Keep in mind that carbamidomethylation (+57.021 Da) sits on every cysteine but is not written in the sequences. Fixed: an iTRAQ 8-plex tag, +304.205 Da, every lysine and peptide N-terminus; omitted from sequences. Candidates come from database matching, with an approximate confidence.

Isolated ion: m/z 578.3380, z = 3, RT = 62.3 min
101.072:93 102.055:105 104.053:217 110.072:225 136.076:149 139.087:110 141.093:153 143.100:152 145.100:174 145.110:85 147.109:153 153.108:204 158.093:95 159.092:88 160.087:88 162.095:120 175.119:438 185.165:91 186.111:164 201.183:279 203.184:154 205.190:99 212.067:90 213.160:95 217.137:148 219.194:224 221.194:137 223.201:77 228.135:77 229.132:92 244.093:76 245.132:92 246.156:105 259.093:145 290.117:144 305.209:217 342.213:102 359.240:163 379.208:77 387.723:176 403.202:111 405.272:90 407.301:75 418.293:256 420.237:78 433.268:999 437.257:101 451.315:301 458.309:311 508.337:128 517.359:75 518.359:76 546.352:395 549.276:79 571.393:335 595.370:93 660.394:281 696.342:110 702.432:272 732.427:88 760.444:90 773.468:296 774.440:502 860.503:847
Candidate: QINNVSAMLVLAR [99%]
Modified residues: only the fixed ones | Elemental formula: C68[13C]7H133N22[15N]O21S | Share of listed intensity explained: 55% | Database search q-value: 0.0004 | Neutral mass: 1731.992 Da | Residues the ladder does not order: none
Annotated peaks: {"175.119": "y1", "246.156": "y2", "359.240": "y3", "458.309": "y4", "571.393": "y5", "702.432": "y6", "773.468": "y7", "860.503": "y8", "433.268": "b1", "546.352": "b2", "660.394": "b3", "774.440": "b4", "158.093": "y1-NH3", "229.132": "y2-NH3", "342.213": "y3-NH3", "405.272": "a1", "518.359": "a2", "185.165": "internal-LV-CO", "213.160": "internal-LV", "217.137": "internal-ML-CO", "228.135": "internal-IN", "245.132": "internal-ML", "290.117": "internal-SAM", "403.202": "internal-SAML", "101.072": "imm. Q", "104.053": "imm. M"}

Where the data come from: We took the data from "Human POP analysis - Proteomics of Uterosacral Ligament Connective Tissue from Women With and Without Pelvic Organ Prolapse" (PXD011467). The sample derives from Homo sapiens. The sample: material: uterosacral ligament connective tissue. The sample was digested using trypsin. Spectra were acquired on Q Exactive.